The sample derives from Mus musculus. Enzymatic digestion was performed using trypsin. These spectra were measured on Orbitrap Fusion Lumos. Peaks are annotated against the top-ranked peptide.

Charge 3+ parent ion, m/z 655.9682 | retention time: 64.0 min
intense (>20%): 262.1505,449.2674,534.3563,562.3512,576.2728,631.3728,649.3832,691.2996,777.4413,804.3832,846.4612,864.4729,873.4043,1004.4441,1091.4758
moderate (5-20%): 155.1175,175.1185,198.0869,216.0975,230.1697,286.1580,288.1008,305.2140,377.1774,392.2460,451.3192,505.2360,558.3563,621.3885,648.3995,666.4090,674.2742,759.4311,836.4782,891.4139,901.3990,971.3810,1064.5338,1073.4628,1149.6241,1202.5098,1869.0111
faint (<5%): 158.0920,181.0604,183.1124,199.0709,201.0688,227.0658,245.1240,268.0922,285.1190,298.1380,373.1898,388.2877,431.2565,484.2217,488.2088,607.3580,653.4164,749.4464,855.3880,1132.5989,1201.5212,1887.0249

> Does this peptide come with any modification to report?
Yes, namely a TMTpro tag on the N-terminus and phosphorylation on S8.

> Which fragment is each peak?
562.35 b3, 691.30 y6, 262.15 y2, 449.27 b2, 576.27 y5, 649.38 b4, 873.40 y8-H3PO4, 1091.48 y10-H3PO4, 631.37 b4-H2O, 1004.44 y9-H3PO4, 777.44 b5, 534.36 a3, 864.47 b6, 846.46 b6-H2O, 804.38 y7, 1064.53 b8-H3PO4, 759.43 b5-H2O, 505.24 y4, 392.25 b1, 377.18 y3, 216.10 int SQ, 175.12 y1, 305.21 whole tag, 198.09 int SQ-H2O, 621.39 a4, 971.38 y8, 674.27 y6-NH3, 836.48 a6, 749.45 a5, 158.09 y1-NH3, 488.21 y4-NH3, 245.12 y2-NH3, 431.26 b2-H2O

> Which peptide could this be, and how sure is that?
[TMTpro]-SGLSQSMS[Phospho]IDAQDSR (confidence 0.99)

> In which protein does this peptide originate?
Cordon-bleu protein-like 1 (Cobll1, Q3UMF0), residues 1259 to 1273.

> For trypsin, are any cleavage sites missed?
It has none.

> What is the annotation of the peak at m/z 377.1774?
The annotation at m/z 377.1774 is y3, which stands for the last 3 residues (DSR), charge 1+.

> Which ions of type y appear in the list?
y1, y2, y3, y4, y5, y6, y7 and y8.